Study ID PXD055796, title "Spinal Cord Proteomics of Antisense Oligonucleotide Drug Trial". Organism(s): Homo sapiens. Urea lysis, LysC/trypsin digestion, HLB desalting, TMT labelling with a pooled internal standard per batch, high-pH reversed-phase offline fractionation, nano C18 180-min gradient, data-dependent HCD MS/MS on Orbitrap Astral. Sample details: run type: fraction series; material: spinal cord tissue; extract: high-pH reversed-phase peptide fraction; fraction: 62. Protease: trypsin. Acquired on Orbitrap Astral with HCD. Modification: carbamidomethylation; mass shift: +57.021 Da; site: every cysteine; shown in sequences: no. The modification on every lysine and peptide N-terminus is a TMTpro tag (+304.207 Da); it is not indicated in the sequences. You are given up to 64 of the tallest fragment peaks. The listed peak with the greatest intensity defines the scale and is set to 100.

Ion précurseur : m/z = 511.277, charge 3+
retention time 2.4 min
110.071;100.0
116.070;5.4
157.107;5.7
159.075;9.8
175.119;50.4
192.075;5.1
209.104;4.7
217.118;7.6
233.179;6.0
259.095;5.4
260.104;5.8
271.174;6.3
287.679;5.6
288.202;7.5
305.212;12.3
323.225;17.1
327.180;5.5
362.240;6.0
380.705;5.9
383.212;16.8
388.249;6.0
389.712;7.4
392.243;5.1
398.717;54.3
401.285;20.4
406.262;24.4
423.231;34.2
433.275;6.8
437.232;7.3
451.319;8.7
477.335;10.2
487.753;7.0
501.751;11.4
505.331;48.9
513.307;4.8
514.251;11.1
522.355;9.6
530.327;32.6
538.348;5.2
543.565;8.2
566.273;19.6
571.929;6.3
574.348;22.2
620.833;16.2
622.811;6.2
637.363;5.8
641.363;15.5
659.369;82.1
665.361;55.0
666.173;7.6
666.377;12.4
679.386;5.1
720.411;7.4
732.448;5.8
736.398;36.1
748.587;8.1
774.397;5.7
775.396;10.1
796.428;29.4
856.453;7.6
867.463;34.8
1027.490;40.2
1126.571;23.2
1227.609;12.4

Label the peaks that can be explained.
immonium H: 110.07
y1-H2O: 157.11
y1: 175.12
AH internal: 209.10
VC internal: 260.10
y2-NH3: 271.17
y2: 288.20
tag ion: 305.21
y6-H2O 2+: 389.71
y6 2+: 398.72
y3: 401.29
b1: 406.26
b5 2+: 437.23
a2: 477.34
b6 2+: 501.75
b2: 505.33
y4-NH3: 513.31
y8 2+: 514.25
y4: 530.33
b7 2+: 566.27
b8 2+: 622.81
a3: 637.36
y5-H2O: 641.36
y5: 659.37
b3: 665.36
b4: 736.40
y6: 796.43
y7: 867.46
y8: 1027.49
y9: 1126.57

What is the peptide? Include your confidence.
TVCAHEELLR, probability 99%